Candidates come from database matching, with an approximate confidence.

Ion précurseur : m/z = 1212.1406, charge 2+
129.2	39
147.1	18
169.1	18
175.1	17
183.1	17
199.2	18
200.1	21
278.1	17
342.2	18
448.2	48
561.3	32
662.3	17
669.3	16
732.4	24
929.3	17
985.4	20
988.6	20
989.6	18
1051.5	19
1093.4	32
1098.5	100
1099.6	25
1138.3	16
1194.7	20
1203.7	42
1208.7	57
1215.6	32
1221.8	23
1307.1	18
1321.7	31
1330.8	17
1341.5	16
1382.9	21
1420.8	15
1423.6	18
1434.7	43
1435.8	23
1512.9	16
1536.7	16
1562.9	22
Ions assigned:
- b10, 1208.7
- y4, 448.2
- b12, 1434.7
- y1-H2O, 129.2
- b9, 1093.4
- y5, 561.3
- y11, 1215.6
- b11, 1321.7
- y7, 732.4
- b12 iso1, 1435.8
- b13, 1562.9
- b17++, 988.6
- y1, 147.1
- y2, 278.1
- y12, 1330.8
Possible peptides:
  YTNRGLQFLDLIQEGNIGLMK	high, 99%
Modifications: none
Formula: C108H175N29O32S
Calculated mass: 2422.2679 Da
Share of listed intensity explained: 45%
Precursor neutral mass: 2422.267 Da

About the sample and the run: Proteins were cut into peptides with trypsin. The instrument in this experiment was Orbitrap Fusion; ions were fragmented by HCD. Fragment m/z values are accurate only to about 0.5.